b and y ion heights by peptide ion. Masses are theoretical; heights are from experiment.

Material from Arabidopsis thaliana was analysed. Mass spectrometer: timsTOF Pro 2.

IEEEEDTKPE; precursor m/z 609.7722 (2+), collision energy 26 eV
243.134  999 b2
372.177  709 b3
474.256  838 y4
501.219  790 b4
718.325  580 y6
745.289  403 b6
846.336  435 b7
847.368  765 y7
976.411  161 y8
1105.453  991 y9

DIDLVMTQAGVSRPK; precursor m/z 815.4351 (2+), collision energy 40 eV
344.145  999 b3
457.229  168 b4
556.298  435 b5
643.389  427 y6
714.426  701 y7
788.386  915 b7
842.484  877 y8
943.532  465 y9
1074.572  663 y10

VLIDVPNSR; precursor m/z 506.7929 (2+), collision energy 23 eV
326.244  805 b3
441.271  769 b4
473.247  747 y4
572.315  776 y5
687.342  439 y6
800.426  999 y7
913.510  367 y8

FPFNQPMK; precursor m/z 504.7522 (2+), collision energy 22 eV
245.128  601 b2
375.206  486 y3
392.197  822 b3
503.265  813 y4
617.308  999 y5
634.298  699 b5
764.376  999 y6
861.429  875 y7
862.392  725 b7

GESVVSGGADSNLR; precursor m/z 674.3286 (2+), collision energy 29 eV
274.103  746 b3
373.172  654 b4
402.246  530 y3
472.240  919 b5
489.278  931 y4
559.272  537 b6
604.305  314 y5
616.294  481 b7
675.342  999 y6
732.363  709 y7
789.385  308 y8
876.417  697 y9
975.485  339 y10
1074.554  617 y11

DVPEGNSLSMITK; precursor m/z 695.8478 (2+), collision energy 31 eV
441.198  739 b4
492.285  672 y4
579.317  423 y5
950.498  509 y9
1079.540  941 y10
1176.593  999 y11